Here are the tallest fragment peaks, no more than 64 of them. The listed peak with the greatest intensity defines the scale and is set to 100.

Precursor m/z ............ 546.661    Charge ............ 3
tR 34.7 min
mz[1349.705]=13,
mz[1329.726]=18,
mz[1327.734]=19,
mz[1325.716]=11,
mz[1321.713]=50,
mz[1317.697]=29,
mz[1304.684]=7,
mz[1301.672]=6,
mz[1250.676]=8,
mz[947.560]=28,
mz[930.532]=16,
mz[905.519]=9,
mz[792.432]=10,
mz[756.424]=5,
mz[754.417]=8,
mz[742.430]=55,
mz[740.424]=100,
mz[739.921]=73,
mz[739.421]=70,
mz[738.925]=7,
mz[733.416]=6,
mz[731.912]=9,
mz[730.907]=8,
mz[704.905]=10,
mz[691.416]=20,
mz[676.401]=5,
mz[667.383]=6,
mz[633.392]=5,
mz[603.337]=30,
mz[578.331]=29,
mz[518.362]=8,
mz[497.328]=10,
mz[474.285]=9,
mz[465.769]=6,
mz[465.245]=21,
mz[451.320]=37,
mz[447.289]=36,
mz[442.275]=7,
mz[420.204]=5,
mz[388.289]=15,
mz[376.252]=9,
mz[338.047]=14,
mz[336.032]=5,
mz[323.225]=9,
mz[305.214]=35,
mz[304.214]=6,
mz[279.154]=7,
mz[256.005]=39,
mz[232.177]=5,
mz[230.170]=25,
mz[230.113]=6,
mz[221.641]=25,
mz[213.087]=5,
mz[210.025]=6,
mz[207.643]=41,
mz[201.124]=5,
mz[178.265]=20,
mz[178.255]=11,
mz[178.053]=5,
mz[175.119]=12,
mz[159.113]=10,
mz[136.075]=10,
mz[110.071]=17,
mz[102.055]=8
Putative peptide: (+304.21)-C(+57.02)IIPNERK(+304.21) - 90%
Modifications: a TMTpro tag on the N-terminus, carbamidomethylation on C1 and a TMTpro tag on K8
Elemental formula: C59[13C]14H126N16[15N]4O19S
Monoisotopic mass: 1636.9580 Da
Share of listed intensity explained: 18%
Bonds covered: 5 of 7
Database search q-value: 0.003
Source protein: Myosin-6 (Myh6, Q02566)
Location: 674-681
Protein's organism: Mus musculus
Neutral mass: 1636.961 Da
Ion assignments: 102.055 imm. E, 304.214 y2++, 305.214 whole tag, 451.320 y1, 465.245 b1, 465.769 y5-NH3++, 474.285 y5++, 578.331 b2, 691.416 b3, 930.532 y5-NH3, 947.560 y5

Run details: The sample analysed here came from Mus musculus. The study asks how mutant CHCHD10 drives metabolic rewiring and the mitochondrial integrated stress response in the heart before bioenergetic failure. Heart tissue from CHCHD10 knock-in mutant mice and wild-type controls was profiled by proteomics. The sample: material: heart. Protein digestion was performed with trypsin. The peptide ions were fragmented by HCD; the mass spectrometer was Orbitrap Fusion Lumos.